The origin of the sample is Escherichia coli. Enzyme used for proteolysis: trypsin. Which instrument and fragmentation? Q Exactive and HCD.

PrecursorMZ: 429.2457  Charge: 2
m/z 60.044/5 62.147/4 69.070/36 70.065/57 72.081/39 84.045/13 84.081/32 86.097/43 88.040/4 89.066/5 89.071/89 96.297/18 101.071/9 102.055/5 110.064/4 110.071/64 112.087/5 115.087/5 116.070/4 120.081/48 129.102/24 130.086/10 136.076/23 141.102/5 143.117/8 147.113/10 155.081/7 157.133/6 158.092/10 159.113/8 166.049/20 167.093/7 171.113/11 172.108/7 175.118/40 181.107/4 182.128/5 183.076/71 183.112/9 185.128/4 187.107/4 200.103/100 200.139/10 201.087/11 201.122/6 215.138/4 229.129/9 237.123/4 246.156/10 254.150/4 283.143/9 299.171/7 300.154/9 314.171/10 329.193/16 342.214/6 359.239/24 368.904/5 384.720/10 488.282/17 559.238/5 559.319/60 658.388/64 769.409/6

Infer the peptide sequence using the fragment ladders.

The uncharged mass of the precursor at m/z 429.2457 (2+) is 856.477 Da.

From a start of water plus a proton (19.018), the y ions read from the C-terminal end:
y1 175.118: +156.100 = R
y2 246.156: +71.038 = A
y3 359.239: +113.083 = L/I
y4 488.282: +129.043 = E
y5 559.319: +71.037 = A
y6 658.388: +99.069 = V
Subtract the last y ion from the whole peptide (MH+): 199.10 = a mass that would fit A + Q

Series: b; read from: N-terminus; start: a proton (1.007):
b2 200.103: +199.096 = a mass that would fit A + Q
b3 299.171: +99.068 = V

That gives [gap 199.096]VAELAR; these steps do not settle the rest. L is written for L/I.

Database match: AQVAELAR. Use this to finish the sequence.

AQ weighs 199.096, for the gap of 199.096.
Its calculated mass is 856.477 Da, and the precursor gives 856.477.

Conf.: 99%
Labelled peaks: b2 at 200.103 | b2-17 at 183.076 | y6 at 658.388 | y5 at 559.319 | imm L/I at 86.097 | y1 at 175.118 | imm V at 72.081 | y3 at 359.239 | y4 at 488.282 | imm E-18 at 84.045 | int. VA at 171.113 | int. AE at 201.087 | y7-18(2+) at 384.720 | int. AEL at 314.171 | y1-17 at 158.092 | y2 at 246.156 | y2-17 at 229.129 | imm Q at 101.071 | int. VAE at 300.154 | int. VA-28 at 143.117 | a2 at 172.108 | b3 at 299.171 | y3-17 at 342.214 | int. LA-28 at 157.133 | imm R-17 at 112.087 | imm E at 102.055 | int. LA at 185.128